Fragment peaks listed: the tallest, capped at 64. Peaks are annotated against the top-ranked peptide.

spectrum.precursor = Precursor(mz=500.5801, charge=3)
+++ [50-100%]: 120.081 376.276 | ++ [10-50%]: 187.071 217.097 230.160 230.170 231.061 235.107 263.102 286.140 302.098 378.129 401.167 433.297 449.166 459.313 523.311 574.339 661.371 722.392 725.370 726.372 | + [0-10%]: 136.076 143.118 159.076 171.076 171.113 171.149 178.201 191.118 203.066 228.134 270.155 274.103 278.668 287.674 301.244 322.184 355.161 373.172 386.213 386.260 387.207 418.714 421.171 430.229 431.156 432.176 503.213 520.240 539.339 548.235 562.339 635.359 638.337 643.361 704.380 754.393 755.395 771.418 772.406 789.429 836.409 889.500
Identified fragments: 376.276 is y1 +K(+229.16), 523.311 is y2 +M(+15.99), 638.337 is y3 +D, 725.370 is y4 +S, 263.102 is b2 +FD, 378.129 is b3 +D, 449.166 is b4 +A, 548.235 is b5 +V, 459.313 is y2-CH4SO, 574.339 is y3-CH4SO, 661.371 is y4-CH4SO, 789.429 is y5-CH4SO, 836.409 is y5-NH3, 431.156 is b4-H2O, 235.107 is a2, 421.171 is a4, 520.240 is a5, 286.140 is DAV internal, 302.098 is DDA internal, 401.167 is DDAV internal, 120.081 is imm(F), 230.170 is cleaved tag
Candidate peptides:
#1 FDDAVVQSDM(+15.99)K(+229.16) - very high, 99%
Elemental formula: C61[13C]4H103N14[15N]O23S | Explained intensity: 67% | Backbone bonds with an ion: 8 of 10 | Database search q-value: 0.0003

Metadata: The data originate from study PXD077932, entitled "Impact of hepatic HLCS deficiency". This one is from Mus musculus. Protein digestion was performed with trypsin. Spectra were acquired by HCD fragmentation; the instrument was Orbitrap Fusion Lumos.